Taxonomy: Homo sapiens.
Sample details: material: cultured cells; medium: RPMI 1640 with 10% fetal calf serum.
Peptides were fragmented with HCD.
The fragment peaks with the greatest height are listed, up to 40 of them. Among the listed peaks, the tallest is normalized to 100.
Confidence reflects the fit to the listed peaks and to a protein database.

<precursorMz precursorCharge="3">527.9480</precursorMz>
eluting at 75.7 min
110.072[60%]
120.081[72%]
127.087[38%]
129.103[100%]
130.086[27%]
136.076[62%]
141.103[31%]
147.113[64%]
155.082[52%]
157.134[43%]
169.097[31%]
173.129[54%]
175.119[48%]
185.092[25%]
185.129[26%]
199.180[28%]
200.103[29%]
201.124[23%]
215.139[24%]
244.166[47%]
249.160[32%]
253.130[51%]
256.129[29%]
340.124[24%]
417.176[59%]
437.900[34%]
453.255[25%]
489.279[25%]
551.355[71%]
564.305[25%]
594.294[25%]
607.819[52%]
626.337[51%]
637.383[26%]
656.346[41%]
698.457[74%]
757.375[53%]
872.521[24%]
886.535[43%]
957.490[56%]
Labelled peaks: 175.119 [y(1)] | 489.279 [y(4)] | 626.337 [y(5)] | 757.375 [y(6)] | 957.490 [y(8)] | 564.305 [y(10)^2+] | 607.819 [y(11)^2+] | 656.346 [y(12)^2+] | 437.900 [y(12)^3+] | 200.103 [b(2)] | 253.130 [b(3)-H2O] | 256.129 [internal-APS] | 110.072 [H immonium]
Putative IDs:
1. QAAPSAVSIMHQVSR: 90%
Theoretical neutral mass: 1580.8093 Da | Explained intensity: 32% | Backbone bonds with an ion: 9 of 14 | Organism: Homo sapiens | Precursor neutral mass: 1580.822 Da | Order taken from the database: Q1-A2, A6-V7, S8-I9, Q12-S14